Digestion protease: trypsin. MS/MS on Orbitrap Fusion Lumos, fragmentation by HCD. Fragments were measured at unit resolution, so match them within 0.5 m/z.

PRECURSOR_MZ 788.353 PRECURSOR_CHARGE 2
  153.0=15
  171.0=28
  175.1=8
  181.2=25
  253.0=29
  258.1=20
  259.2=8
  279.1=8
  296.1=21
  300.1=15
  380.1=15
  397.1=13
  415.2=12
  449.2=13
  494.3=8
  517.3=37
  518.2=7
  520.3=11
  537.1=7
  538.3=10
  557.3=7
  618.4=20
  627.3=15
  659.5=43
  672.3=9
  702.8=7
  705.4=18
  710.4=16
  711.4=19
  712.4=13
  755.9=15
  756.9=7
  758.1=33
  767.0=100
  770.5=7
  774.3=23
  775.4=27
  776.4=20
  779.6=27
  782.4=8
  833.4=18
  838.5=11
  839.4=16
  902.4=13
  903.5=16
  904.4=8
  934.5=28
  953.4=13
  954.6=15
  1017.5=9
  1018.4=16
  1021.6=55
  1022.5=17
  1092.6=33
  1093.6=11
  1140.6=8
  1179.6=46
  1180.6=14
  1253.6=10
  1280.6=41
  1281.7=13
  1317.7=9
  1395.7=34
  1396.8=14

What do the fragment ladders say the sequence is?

For the precursor at m/z 788.353 in charge state 2+, the neutral mass is 1574.691 Da.

Reading the y ions from the C-terminus, with water plus a proton (19.018) as the start:
y1 175.1: +156.1 = R
y 517.3: +342.2 = a gap that could be R + W
y 618.4: +101.1 = T
y 705.4: +87.0 = S
y 833.4: +128.0 = K/Q
y 934.5: +101.1 = T
y 1021.6: +87.1 = S
y 1092.6: +71.0 = A
y 1179.6: +87.0 = S
y 1280.6: +101.0 = T
y 1395.7: +115.1 = D
From the last y ion to the intact peptide (MH+): 180.0 = residues not identified by this step

The b ions, taken from the N-terminus, build up from a proton (1.007):
b 181.2: +180.2 = residues not identified by this step
b 296.1: +114.9 = D
b 397.1: +101.0 = T

These singly charged ions give only part of the sequence: [gap 180.2]DTSAST(K/Q)ST[gap 342.2]R.

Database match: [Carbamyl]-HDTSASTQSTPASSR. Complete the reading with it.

180.2 Da is [Carbamyl]-H, whose residues add up to 180.065.
342.2 Da is PASS, whose residues add up to 342.154.
The peptide's calculated mass is 1574.692 Da.

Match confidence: probable
Ions assigned:
- y1, 175.1
- y5, 517.3
- y6, 618.4
- y7, 705.4
- y8, 833.4
- y9, 934.5
- y10, 1021.6
- y11, 1092.6
- y12, 1179.6
- y13, 1280.6
- y14, 1395.7
- b1, 181.2
- b2, 296.1
- b3, 397.1
- b2-NH3, 279.1
- b5-H2O, 537.1
- a1, 153.0
- precursor-H2O++, 779.6
- y5 isotope, 518.2
- y10 isotope, 1022.5
- y11 isotope, 1093.6
- y12 isotope, 1180.6
- y13 isotope, 1281.7
- y14 isotope, 1396.8